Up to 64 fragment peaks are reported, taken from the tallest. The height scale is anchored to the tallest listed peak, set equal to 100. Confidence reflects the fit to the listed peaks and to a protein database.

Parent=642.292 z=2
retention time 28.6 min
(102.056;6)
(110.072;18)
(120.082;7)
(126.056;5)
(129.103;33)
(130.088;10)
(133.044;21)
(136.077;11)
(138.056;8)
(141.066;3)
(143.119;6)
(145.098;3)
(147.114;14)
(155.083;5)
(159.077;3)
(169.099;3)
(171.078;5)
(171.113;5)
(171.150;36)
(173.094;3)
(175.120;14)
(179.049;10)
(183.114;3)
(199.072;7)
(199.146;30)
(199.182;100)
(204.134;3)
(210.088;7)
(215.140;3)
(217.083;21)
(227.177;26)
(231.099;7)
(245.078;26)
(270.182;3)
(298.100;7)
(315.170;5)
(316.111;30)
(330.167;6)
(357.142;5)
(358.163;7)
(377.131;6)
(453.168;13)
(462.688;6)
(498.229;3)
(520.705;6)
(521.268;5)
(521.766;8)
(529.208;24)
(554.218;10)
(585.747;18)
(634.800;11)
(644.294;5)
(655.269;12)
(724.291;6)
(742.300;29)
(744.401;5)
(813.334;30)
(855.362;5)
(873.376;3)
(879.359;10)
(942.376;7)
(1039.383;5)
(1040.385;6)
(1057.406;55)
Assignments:
179.05: y1
316.11: y2
453.17: y3
554.22: y4
655.27: y5
742.30: y6
813.33: y7
942.38: y8
1057.41: y9
529.21: y9^2+
585.75: y10^2+
227.18: b2
298.10: y2-H2O
724.29: y6-H2O
462.69: y8-H2O^2+
1039.38: y9-H2O
1040.39: y9-NH3
199.18: a2
141.07: internal AS-H2O
159.08: internal AS
217.08: internal N[Deamidated]E-CO
245.08: internal N[Deamidated]E
358.16: internal LN[Deamidated]E
102.06: imm(E)
110.07: imm(H)
133.04: imm(C(cam))
What it could be: {"LLN[Deamidated]EASTTHHC[Carbamidomethyl]": "confident, 99%"}
Calculated mass: 1282.5612 Da | Share of listed intensity explained: 61% | Bonds covered: 10 of 10 | Observed mass: 1282.569 Da | Residues whose order the peaks leave open: none

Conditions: Taxon: Homo sapiens. Experimental condition: method: Q Exactive, LC-MS/MS. Which fragmentation method? HCD.